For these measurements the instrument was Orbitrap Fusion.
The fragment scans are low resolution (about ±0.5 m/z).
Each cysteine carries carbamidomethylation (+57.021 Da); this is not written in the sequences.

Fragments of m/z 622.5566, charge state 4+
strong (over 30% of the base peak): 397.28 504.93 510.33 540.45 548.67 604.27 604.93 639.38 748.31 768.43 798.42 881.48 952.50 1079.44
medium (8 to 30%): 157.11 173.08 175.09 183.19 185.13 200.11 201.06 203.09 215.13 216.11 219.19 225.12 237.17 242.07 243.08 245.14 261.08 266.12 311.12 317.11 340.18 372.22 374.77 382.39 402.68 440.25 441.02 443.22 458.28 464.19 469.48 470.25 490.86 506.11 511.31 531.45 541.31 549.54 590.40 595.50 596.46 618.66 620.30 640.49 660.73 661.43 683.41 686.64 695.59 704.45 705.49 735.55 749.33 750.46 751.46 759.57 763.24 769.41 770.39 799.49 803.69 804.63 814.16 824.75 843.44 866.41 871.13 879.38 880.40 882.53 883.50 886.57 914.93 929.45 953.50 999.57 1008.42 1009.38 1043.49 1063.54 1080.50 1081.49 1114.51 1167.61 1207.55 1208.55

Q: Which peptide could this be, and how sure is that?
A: VHSHSAEMEAQLSQALEELGGQK[Label:13C(6)15N(2)]
Reliability: near certain
Lower-ranked matches: none in contention

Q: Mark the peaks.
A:
- 504.93: b9++
- 540.45: b10++
- 768.43: y7+
- 397.28: y4+
- 881.48: y8+
- 604.27: b11++
- 952.50: y9+
- 510.33: y5+
- 639.38: y6+
- 1079.44: b10+
- 748.31: b7+
- 1008.42: b9+
- 882.53: y8+ M+1
- 374.77: b7++
- 440.25: b8++
- 953.50: y9+ M+1
- 769.41: y7+ M+1
- 879.38: b8+
- 1009.38: b9+ M+1
- 237.17: b2+
- 1207.55: b11+
- 1063.54: y10-NH3+
- 704.45: b13++
- 340.18: y3+
- 660.73: b12++
- 640.49: y6+ M+1
- 1167.61: y11+
- 511.31: y5+ M+1
- 266.12: y2-NH3+
- 880.40: b8+ M+1
- 443.22: b4-H2O+
- 1208.55: b11+ M+1